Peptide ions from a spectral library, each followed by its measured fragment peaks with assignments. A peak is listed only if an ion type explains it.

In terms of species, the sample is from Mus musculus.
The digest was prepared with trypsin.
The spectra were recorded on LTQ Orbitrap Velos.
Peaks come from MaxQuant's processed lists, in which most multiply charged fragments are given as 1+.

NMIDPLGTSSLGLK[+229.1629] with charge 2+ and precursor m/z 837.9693
104.053 10 immonium M
183.150 37 int(PL-CO)
185.092 8 int(DP-CO)
211.145 13 int(PL)
213.087 8 int(DP)
218.096 100 a2
229.065 11 b2-NH3
229.118 3 int(ID)
230.171 28 tag ion
246.091 57 b2
268.166 11 int(PLG)
326.172 7 int(IDP)
342.148 5 b3-NH3
359.174 14 b3
369.212 4 int(PLGT)
376.277 50 y1
383.191 4 int(DPLG)
457.177 3 b4-NH3
474.204 3 b4
489.359 17 y2
546.382 66 y3
659.464 26 y4
746.499 30 y5
833.534 34 y6
934.579 22 y7
973.587 5 y8-H2O
991.600 59 y8
1104.686 11 y9
1184.720 3 y10-NH3
1201.736 46 y10
Confidence in the match: 0.99

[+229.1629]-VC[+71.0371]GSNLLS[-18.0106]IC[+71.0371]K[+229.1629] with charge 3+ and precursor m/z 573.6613
155.118 5 int(LS[-18.0106]-CO)
183.113 5 int(LS[-18.0106])
184.072 3 int(SN-H2O)
202.082 1 int(SN)
230.171 8 tag ion
296.198 2 int(LLS[-18.0106])
301.245 2 a1
315.167 2 int(SNL)
329.239 8 b1
376.277 25 y1
503.286 5 b2
550.323 100 y2
560.307 17 b3
567.661 1 precursor-H2O+++
629.329 5 b4-H2O
647.340 21 b4
663.401 2 y3
732.433 1 y4
733.388 8 a5
743.369 5 b5-H2O
761.380 84 b5
845.513 60 y5
874.466 35 b6
958.600 7 y6
987.557 1 b7
1141.661 27 y8-H2O
1718.968 3 precursor
Confidence in the match: 0.90